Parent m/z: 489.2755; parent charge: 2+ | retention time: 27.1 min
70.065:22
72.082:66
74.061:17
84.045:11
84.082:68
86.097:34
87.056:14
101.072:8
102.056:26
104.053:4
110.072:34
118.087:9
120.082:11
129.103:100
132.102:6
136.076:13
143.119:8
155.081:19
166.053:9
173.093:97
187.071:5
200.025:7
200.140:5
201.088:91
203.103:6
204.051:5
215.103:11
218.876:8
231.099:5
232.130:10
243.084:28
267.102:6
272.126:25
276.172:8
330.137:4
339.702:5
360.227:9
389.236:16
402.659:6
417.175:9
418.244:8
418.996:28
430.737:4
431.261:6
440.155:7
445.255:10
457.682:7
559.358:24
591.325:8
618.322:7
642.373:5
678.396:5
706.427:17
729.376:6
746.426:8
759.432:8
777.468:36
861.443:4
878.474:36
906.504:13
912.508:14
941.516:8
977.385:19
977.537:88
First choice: AEAFKAKNV (firm)
Formula: C44H72N12O13
Monoisotopic mass: 976.5342 Da
Mass error: +2.3 ppm
Intensity explained: 48%
Neutral mass: 976.536 Da
Order not shown by the fragments: none
Annotated peaks: 118.087: y1 +V, 232.130: y2 +N, 360.227: y3 +K, 431.261: y4 +A, 559.358: y5 +K, 706.427: y6 +F, 777.468: y7 +A, 389.236: y7^2, 906.504: y8 +E, 201.088: b2 +AE, 272.126: b3 +A, 618.322: b6 +FKA, 746.426: b7 +K, 430.737: b8^2 +N, 215.103: y2-NH3, 173.093: a2, 418.244: int AFKA, 72.082: Imm-V, 84.045: Imm-E-H2O, 84.082: Imm-K-NH3, 87.056: Imm-N, 102.056: Imm-E, 120.082: Imm-F

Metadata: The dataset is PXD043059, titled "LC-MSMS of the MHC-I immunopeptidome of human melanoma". Biological source: Homo sapiens. The sample: extract: MHC class I immunoprecipitated peptides. Digestion enzyme: none used. Spectrometer: orbitrap.